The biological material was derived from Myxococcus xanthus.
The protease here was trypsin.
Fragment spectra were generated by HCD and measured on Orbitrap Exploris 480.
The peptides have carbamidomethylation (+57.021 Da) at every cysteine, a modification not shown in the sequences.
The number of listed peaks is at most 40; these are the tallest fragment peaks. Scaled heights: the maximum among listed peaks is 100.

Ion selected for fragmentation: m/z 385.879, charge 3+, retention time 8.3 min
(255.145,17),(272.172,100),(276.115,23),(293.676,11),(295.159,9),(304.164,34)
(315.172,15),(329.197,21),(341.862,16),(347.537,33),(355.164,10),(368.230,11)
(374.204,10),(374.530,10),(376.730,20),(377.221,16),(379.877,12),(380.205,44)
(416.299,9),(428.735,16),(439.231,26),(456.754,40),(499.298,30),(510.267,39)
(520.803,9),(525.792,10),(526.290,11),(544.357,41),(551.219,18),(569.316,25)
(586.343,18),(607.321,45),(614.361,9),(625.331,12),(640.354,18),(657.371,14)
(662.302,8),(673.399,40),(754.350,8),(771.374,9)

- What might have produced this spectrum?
  1) DKRQENLPR (confidence 99%)

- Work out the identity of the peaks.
  272.172 is y2, 380.205 is parent-NH3+++, 456.754 is y7++, 347.537 is y8+++, 499.298 is y4, 255.145 is y2-NH3, 379.877 is parent-H2O+++, 368.230 is y3-NH3, 520.803 is y8++, 771.374 is b6, 754.350 is b6-NH3